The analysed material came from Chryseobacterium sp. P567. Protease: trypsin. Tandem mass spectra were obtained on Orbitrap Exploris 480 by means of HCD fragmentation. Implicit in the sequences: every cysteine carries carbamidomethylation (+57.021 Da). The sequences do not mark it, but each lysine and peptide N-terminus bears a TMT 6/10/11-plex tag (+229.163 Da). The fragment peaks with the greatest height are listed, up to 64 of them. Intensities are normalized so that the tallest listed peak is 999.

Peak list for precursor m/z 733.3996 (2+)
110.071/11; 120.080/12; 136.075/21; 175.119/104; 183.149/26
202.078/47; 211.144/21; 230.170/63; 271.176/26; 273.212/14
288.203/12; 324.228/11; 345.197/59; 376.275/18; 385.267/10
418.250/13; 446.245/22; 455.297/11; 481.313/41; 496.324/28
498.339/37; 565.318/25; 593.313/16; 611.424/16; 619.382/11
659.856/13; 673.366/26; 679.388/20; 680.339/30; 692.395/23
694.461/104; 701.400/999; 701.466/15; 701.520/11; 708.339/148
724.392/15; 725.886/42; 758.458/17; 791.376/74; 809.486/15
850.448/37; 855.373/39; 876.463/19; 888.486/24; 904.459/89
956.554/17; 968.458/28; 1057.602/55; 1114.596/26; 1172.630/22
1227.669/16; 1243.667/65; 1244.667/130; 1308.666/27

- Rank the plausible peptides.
  1. DTFDM(+15.99)IPILR: 0.99

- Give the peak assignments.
  120.08 is imm(F), 175.12 is y1, 230.17 is cleaved tag, 271.18 is y2-NH3, 288.20 is y2, 324.23 is int(IPI), 345.20 is b1, 418.25 is a2, 446.25 is b2, 481.31 is y4-NH3, 498.34 is y4, 565.32 is a3, 593.31 is b3, 611.42 is y5, 694.46 is y6-CH4SO, 701.40 is p-CH4SO++, 708.34 is b4, 724.39 is p-H2O++, 758.46 is y6, 791.38 is b5-CH4SO, 809.49 is y7-CH4SO, 855.37 is b5, 904.46 is b6-CH4SO, 956.55 is y8-CH4SO, 968.46 is b6, 1057.60 is y9-CH4SO, 1114.60 is b8-CH4SO

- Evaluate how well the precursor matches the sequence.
  A theoretical m/z of 733.3997 puts the error at -0.2 ppm.

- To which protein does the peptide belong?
  3'-phosphate/5'-hydroxy nucleic acid ligase (EU348_13455, A0A411DPA7, Chryseobacterium indologenes), residues 197 to 206; number of other genes with the same peptide: 2.

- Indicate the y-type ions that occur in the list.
  y1, y2, y4, y5 and y6.

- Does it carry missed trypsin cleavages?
  No, none.